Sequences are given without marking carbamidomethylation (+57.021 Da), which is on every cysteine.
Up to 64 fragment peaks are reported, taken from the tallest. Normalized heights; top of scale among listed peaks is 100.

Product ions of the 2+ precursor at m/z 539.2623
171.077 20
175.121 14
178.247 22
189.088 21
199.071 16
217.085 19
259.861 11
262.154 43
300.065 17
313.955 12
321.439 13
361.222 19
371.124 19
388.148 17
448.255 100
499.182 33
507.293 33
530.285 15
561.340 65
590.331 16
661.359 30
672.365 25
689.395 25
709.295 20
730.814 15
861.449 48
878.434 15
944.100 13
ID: ESGDQLSVSR [secure]
Elemental formula: C42H72N14O19; Intensity explained: 61%; Protein match: C-factor (sdz-8, P90780); Position in protein: 135-144; Taxon: Caenorhabditis elegans; Precursor neutral mass: 1076.510 Da; Order taken from the database: E1-S2, G3-D4
Peak labels:
m/z 448.255: y4
m/z 561.340: y5
m/z 861.449: y8
m/z 262.154: y2
m/z 499.182: b5-H2O
m/z 689.395: y6
m/z 189.088: a2
m/z 361.222: y3
m/z 371.124: b4-H2O
m/z 217.085: b2
m/z 388.148: int. SGDQ
m/z 199.071: b2-H2O
m/z 175.121: y1

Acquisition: Origin (species): Caenorhabditis elegans. Conditions of this sample: material: whole body; genotype: wild type; treatment: Pseudomonas lurida MYb11; time: 12 h post L4 (young adult); medium: peptone-free medium plates. Digested with trypsin. Spectra from Orbitrap Fusion Lumos, fragmentation method HCD.